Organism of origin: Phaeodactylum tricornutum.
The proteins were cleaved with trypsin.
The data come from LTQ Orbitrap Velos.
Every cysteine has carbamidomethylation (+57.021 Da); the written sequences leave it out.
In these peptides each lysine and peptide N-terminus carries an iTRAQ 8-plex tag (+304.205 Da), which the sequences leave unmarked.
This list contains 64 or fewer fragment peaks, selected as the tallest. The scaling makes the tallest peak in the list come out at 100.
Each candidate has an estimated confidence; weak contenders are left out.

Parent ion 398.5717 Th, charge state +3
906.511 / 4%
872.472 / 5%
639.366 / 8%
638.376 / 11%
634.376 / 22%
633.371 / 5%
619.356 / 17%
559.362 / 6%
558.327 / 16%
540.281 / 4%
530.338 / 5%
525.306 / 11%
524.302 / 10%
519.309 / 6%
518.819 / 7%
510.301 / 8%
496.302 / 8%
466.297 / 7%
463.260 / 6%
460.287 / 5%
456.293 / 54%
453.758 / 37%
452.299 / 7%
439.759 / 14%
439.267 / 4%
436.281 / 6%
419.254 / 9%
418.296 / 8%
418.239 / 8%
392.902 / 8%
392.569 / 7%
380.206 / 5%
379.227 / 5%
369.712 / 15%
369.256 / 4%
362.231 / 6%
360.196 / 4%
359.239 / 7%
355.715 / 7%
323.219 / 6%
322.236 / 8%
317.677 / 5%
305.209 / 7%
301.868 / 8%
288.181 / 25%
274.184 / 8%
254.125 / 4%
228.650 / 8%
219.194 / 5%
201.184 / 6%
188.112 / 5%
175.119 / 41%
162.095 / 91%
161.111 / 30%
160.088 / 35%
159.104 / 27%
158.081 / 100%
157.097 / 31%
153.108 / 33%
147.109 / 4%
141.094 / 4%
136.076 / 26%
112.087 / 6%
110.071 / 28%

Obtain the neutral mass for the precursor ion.
From (m/z − 1.00728) × 3 we get 1192.693 Da.

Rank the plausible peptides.
1) NRYPALR	99%

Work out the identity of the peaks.
mz,ion
112.087,Imm-R-17
136.076,Imm-Y
175.119,y1
228.650,y4^2+
288.181,b2^2+
359.239,y3
369.712,b3^2+
392.569,precursor-18^3+
392.902,precursor-17^3+
418.239,b4^2+
419.254,b1
439.267,y4-17
453.758,b5^2+
456.293,y4
510.301,b6^2+
558.327,b2-17
619.356,y5
906.511,b5

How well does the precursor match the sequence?
We calculate m/z 398.5734, so the error is -4.2 ppm.